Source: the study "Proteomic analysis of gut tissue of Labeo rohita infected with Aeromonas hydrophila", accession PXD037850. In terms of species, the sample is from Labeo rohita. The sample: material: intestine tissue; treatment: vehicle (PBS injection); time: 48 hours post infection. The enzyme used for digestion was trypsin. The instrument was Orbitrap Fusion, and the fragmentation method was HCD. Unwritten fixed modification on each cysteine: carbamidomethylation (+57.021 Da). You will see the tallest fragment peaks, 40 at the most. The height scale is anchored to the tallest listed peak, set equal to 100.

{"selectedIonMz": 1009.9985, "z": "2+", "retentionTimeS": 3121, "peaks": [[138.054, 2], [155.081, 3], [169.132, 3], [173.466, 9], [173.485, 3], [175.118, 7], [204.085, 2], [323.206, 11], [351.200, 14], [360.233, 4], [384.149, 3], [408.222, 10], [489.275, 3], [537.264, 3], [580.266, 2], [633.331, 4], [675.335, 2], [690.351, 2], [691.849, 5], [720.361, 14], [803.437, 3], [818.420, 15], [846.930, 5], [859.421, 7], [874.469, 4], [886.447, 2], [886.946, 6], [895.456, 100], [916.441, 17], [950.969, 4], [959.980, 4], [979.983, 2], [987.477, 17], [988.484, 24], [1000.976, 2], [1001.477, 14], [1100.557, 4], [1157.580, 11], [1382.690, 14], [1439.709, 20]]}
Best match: (+43.01)-GEPGPVGPQGLAGPSGEEGKR
Estimated probability: 0.85
Other candidates: none found
Elemental formula: C84H135N27O31
Theoretical neutral mass: 2017.9817 Da
Precursor neutral mass: 2017.982 Da
Order taken from the database: P5-V6, P8-Q9, P14-S15, G16-E17, G19-K20
Marked peaks:
internal PG	155.081
y(1)	175.118
internal PGPV	351.200
y(3)	360.233
b(4)	384.149
internal PGPVG	408.222
y(4)	489.275
b(6)	580.266
y(6)	675.335
y(14)(2+)	691.849
y(15)(2+)	720.361
y(17)(2+)	818.420
y(18)(2+)	846.930
y(8)	859.421
y(19)-H2O(2+)	886.447
y(19)-NH3(2+)	886.946
y(19)(2+)	895.456
y(9)	916.441
y(20)-H2O(2+)	950.969
y(20)(2+)	959.980
y(10)	987.477
p-H2O(2+)	1000.976
p-NH3(2+)	1001.477
y(11)	1100.557
y(12)	1157.580
y(14)	1382.690
y(15)	1439.709